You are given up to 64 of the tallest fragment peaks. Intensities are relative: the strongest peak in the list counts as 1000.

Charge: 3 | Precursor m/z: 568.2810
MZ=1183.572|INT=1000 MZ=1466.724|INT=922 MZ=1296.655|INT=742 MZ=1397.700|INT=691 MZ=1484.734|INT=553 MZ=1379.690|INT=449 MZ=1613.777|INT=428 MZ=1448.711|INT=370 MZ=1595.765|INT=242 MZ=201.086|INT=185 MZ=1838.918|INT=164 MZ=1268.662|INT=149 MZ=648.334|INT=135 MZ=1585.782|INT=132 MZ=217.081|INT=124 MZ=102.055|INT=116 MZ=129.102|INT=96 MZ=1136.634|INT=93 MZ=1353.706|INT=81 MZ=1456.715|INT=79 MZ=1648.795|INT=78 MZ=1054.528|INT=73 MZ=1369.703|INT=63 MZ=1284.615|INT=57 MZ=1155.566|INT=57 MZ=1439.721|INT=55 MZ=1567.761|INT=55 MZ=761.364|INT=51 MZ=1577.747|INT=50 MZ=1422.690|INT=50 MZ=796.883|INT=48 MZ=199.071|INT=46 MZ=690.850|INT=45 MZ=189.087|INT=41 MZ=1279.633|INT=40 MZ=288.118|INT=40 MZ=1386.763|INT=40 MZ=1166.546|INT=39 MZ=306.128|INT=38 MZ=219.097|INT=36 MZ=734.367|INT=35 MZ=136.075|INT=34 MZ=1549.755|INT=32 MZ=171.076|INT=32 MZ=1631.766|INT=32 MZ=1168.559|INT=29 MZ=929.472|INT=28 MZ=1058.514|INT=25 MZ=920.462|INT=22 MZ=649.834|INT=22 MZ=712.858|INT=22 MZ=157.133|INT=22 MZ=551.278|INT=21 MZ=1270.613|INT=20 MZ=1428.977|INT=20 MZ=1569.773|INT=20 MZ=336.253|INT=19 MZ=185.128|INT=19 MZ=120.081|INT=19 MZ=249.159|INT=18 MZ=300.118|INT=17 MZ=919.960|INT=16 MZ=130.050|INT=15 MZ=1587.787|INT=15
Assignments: imm E at 102.06 | imm F at 120.08 | imm Y at 136.08 | int(TS-H2O) at 171.08 | int(TS) at 189.09 | int(SE-H2O) at 199.07 | y2-H2O at 201.09 | int(SE) at 217.08 | y2 at 219.10 | y3-H2O at 288.12 | y3 at 306.13 | b9 at 1054.53 | b10-NH3 at 1166.55 | b10 at 1183.57 | a11 at 1268.66 | b11-NH3 at 1279.63 | b11 at 1296.66 | a12 at 1369.70 | b12-H2O at 1379.69 | b12 at 1397.70 | b13-H2O at 1466.72 | b13 at 1484.73 | a14 at 1585.78 | b14-H2O at 1595.77 | b14 at 1613.78
Match: KGDSSIRYFEITSEA (confidence 90%)
Modified residues: none
Mass error: +0.1 ppm
Intensity explained: 75%
Backbone bonds with an ion: 6 of 14
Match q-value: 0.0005
Protein match: Coronin-1A (CORO1A, Q92176)
Position in protein: 287-301
Taxon: Bos taurus
Precursor neutral mass: 1701.821 Da
Residues the ladder does not order: K1-F9

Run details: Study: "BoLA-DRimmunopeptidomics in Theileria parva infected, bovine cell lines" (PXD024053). This one is from Bos taurus. Cell lysis, BoLA-I depletion then BoLA-DR immunoaffinity capture (ILA-21), acid elution, RP-HPLC fractionation with odd/even pooling; nanoLC-MS/MS on PepMap C18, HCD top20 on Orbitrap Fusion Lumos or Q Exactive HF-X. Undigested sample; no protease applied.